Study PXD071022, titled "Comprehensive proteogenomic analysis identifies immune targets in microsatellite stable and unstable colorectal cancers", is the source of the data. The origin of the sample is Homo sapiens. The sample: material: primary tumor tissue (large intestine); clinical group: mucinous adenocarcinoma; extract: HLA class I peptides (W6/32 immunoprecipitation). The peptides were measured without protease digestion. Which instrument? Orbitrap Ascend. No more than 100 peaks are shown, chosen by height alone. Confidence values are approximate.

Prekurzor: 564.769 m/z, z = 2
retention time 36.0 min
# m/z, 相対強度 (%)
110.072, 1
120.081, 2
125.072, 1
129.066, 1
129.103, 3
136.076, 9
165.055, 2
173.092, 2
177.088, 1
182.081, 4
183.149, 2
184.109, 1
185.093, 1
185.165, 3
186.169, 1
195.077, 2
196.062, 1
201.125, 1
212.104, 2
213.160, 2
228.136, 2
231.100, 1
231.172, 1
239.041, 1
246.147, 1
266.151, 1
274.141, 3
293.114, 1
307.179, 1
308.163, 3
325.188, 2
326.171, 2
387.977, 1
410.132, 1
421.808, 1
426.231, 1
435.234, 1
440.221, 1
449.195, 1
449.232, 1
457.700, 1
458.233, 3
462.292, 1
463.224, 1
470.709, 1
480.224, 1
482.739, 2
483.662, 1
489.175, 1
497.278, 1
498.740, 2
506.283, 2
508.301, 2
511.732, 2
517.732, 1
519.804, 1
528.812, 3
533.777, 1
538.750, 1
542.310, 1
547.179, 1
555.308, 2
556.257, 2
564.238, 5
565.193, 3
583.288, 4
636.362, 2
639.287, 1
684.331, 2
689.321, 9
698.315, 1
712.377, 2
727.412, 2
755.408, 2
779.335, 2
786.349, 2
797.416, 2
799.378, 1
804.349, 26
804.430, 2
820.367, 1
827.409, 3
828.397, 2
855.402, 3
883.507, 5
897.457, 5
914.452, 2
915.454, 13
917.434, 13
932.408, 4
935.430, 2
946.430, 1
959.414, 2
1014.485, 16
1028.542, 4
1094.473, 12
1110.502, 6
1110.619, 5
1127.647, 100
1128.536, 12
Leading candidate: NPLDGRDSPSA, 98%
Modifications: none; Share of listed intensity explained: 28%; Bonds covered: 6 of 10; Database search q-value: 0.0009; Source protein: Rho guanine nucleotide exchange factor 17 (ARHGEF17, Q96PE2); Residues whose order the peaks leave open: G5-S8, S10-A11
Peak annotations: 177.09 = y_2, 184.11 = a_2, 195.08 = b_2-NH3, 212.10 = b_2, 274.14 = y_3, 307.18 = b_3-H2O, 308.16 = b_3-NH3, 325.19 = b_3, 326.17 = int. PLD, 440.22 = b_4, 498.74 = y_10-H2O++, 511.73 = b_10-NH3++, 556.26 = precursor-NH3++, 689.32 = y_7, 786.35 = y_8-H2O, 804.35 = y_8, 855.40 = b_8, 917.43 = y_9, 935.43 = b_9-NH3, 1014.49 = y_10, 1128.54 = precursor